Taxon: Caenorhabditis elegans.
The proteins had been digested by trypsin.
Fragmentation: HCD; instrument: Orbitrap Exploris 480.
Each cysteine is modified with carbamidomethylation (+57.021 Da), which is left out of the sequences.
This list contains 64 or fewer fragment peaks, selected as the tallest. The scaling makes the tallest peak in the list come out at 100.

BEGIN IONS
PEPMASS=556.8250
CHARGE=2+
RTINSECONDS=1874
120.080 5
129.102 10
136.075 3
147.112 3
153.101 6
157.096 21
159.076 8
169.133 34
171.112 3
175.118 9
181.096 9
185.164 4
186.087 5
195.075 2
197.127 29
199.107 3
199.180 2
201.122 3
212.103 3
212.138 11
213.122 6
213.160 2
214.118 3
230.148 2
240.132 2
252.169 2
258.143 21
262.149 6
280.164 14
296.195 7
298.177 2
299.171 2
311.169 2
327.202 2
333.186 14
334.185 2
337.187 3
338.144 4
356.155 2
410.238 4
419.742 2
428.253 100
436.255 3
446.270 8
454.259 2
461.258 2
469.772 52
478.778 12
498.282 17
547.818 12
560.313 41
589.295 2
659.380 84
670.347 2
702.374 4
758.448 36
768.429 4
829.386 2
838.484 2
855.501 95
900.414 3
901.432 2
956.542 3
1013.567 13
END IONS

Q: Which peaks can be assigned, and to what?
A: 175.12 = y1; 262.15 = y2; 333.19 = y3; 446.27 = y4; 560.31 = y5; 659.38 = y6; 758.45 = y7; 855.50 = y8; 428.25 = y8++; 956.54 = y9; 478.78 = y9++; 1013.57 = y10; 157.10 = b2; 258.14 = b3; 454.26 = b5; 419.74 = y8-NH3++; 469.77 = y9-H2O++; 498.28 = y10-H2O++; 240.13 = b3-H2O; 337.19 = b4-H2O; 436.26 = b5-H2O; 129.10 = a2; 230.15 = a3; 547.82 = p-H2O++; 159.08 = GT internal; 169.13 = PV-CO internal; 171.11 = TP-CO internal; 181.10 = TP-H2O internal; 197.13 = PV internal; 199.11 = TP internal; 214.12 = VN internal; 280.16 = TPV-H2O internal; 296.20 = PVV internal; 298.18 = TPV internal; 299.17 = NIA internal; 327.20 = VNI internal; 410.24 = PVVN internal

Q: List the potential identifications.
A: VGTPVVNIASR (99%)

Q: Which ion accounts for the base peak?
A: Identity of m/z 428.253: y8++ - the last 8 residues (PVVNIASR), charge 2+.